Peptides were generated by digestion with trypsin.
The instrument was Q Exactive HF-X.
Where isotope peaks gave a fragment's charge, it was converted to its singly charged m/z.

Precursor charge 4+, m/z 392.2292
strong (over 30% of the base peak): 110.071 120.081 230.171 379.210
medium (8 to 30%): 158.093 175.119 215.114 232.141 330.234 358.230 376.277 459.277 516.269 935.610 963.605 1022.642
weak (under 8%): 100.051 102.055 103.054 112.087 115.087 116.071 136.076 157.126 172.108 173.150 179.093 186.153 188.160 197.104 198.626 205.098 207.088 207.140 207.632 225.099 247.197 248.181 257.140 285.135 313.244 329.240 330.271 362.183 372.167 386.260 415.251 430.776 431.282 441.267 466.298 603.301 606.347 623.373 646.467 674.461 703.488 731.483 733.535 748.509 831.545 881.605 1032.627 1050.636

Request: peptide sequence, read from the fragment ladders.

The precursor at m/z 392.2292 with charge 4+ has a neutral mass of 1564.888 Da.

y series, C-terminal residue first, counted from water plus a proton (19.018):
y1 175.119: +156.101 = R
y2 232.141: +57.022 = G
y3 379.210: +147.069 = F
y4 516.269: +137.059 = H
y5 603.301: +87.032 = S
What is left from the last y ion to MH+: 962.59 = residues left unassigned

b series, read from the N-terminus, starting from a proton (1.007):
b1 358.230: +357.223 = Q with the terminal +229.16
b2 459.277: +101.047 = T
b3 606.347: +147.070 = F
b4 963.605: +357.258 = K(+229.16)
b5 1050.636: +87.031 = S

Peptide match [TMT6plex]-QTFK[TMT6plex]SHFGR; calc. mass 1564.888 Da.

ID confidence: very strong, 99%
Matched peaks: 110.071 -> immonium H, 112.087 -> immonium R-NH3, 120.081 -> immonium F, 158.093 -> y1-NH3, 175.119 -> y1, 197.104 -> SH-CO internal, 205.098 -> FG internal, 207.088 -> SH-H2O internal, 215.114 -> y2-NH3, 225.099 -> SH internal, 230.171 -> tag ion, 232.141 -> y2, 257.140 -> HF-CO internal, 285.135 -> HF internal, 330.234 -> a1, 358.230 -> b1, 362.183 -> y3-NH3, 372.167 -> SHF internal, 379.210 -> y3, 431.282 -> a2, 441.267 -> b2-H2O, 459.277 -> b2, 516.269 -> y4, 603.301 -> y5, 606.347 -> b3, 935.610 -> a4, 963.605 -> b4, 1022.642 -> a5, 1032.627 -> b5-H2O, 1050.636 -> b5